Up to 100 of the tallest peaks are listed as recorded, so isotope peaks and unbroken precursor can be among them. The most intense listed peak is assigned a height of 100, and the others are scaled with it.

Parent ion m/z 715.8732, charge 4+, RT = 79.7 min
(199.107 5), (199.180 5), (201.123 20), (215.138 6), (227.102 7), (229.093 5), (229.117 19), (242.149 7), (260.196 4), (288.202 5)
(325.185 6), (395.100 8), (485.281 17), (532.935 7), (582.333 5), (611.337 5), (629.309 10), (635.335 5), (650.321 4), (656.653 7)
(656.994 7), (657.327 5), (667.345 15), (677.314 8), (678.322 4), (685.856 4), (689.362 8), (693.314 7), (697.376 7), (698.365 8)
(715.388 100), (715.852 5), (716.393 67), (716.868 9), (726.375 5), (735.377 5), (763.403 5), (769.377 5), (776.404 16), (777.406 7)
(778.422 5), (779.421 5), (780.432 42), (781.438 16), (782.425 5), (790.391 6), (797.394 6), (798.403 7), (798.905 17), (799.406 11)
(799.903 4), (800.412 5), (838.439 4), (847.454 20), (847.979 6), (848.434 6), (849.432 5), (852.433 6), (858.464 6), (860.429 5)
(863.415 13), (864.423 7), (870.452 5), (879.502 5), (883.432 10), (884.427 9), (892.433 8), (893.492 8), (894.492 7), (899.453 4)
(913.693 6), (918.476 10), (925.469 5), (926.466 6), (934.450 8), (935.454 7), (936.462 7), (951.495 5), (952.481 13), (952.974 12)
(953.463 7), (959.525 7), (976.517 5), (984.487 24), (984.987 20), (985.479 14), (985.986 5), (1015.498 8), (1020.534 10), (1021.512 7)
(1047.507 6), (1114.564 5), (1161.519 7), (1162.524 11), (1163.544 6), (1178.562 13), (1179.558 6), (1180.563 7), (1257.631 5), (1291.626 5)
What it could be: {"NGGVKPNIIPSYSELIYYFRAPSM(ox)K": "90%"}
Molecular formula: C132H202N32O37S | Calculated mass: 2859.4629 Da | Error: +0.3 ppm | Explained intensity: 30% | Bonds covered: 9 of 24 | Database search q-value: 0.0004 | Protein's organism: Homo sapiens
Peak identities: 229.093 b3, 325.185 internal PNI, 650.321 b7-NH3, 656.653 y16+++, 656.994 y16+++ isotope, 657.327 y16+++ 2nd isotope, 667.345 b7, 677.314 internal PSYSEL, 678.322 internal PSYSEL isotope, 763.403 b8-NH3, 776.404 b15-H2O++, 780.432 b8, 781.438 b8 isotope, 852.433 y7, 883.432 y14-H2O++, 892.433 y14++, 951.495 y8-CH4SO, 952.481 y16-CH4SO++, 952.974 y16-CH4SO++ isotope, 984.487 y16++, 984.987 y16++ isotope, 1015.498 y8, 1114.564 y9-CH4SO, 1161.519 y9-NH3, 1178.562 y9, 1179.558 y9 isotope, 1180.563 y9 2nd isotope, 1291.626 y10

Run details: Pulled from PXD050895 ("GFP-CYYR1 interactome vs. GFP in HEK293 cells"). Species of origin: Homo sapiens. The sample: strain: HEK293; material: cell lysate; extract: GFP-Trap affinity pull-down. Protease: trypsin. Setup: Q Exactive HF-X, HCD.